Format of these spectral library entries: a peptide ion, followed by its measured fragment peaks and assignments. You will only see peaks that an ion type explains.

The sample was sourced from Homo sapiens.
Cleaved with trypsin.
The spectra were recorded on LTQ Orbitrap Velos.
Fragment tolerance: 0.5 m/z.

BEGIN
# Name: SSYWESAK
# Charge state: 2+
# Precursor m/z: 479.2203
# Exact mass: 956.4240
|m/z|intensity|annotation|
|---:|---:|---:|
|174.91|0.14|b2|
|305.02|0.06|y3|
|319.98|0.16|b3-H2O|
|337.98|0.07|b3|
|392.05|0.28|y6++|
|434.15|0.11|y4|
|470.08|1.00|parent-H2O++|
|524.08|0.05|b4|
|620.15|0.39|y5|
|635.06|0.02|b5-H2O|
|653.16|0.03|b5|
|740.10|0.01|b6|
|783.20|0.81|y6|
|793.12|0.02|b7-H2O|
|811.10|0.04|b7|
|870.21|0.02|y7|
END
Reliability: near certain, 99%